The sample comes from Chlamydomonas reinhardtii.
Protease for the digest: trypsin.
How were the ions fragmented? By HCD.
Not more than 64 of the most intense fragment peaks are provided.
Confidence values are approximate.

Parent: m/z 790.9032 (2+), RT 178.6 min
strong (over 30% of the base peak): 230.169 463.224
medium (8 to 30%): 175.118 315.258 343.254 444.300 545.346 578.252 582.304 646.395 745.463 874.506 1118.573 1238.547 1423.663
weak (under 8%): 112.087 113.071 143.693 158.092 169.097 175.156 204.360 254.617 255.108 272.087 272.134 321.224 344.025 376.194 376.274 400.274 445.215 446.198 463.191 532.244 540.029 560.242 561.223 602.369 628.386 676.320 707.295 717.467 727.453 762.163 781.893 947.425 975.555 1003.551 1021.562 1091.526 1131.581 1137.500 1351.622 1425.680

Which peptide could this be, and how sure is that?
[TMT6plex]-LTTTVEEDSSNR
P(correct): 99%
Also possible: none found

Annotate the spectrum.
y1 175.12
y3 376.19
y4 463.22
y5 578.25
y6 707.30
y10 1137.50
y11 1238.55
b1 343.25
b2 444.30
b3 545.35
b4 646.40
b5 745.46
b6 874.51
b7 1003.55
b8 1118.57
y1-NH3 158.09
y2-NH3 272.13
y4-H2O 445.22
y4-NH3 446.20
y5-H2O 560.24
y5-NH3 561.22
b4-H2O 628.39
b5-H2O 727.45
a1 315.26
a5 717.47
a7 975.56
p-H2O 2+ 781.89
imm R-NH3 112.09
cleaved tag 230.17

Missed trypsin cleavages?
None present.

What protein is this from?
Dynein regulatory complex protein 10 (DRC10, A8J0N6), residues 117 to 128.

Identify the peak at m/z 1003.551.
That's b7 at m/z 1003.551, in other words the first 7 residues (LTTTVEE), charge 1+.

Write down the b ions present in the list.
b1, b2, b3, b4, b5, b6, b7 and b8.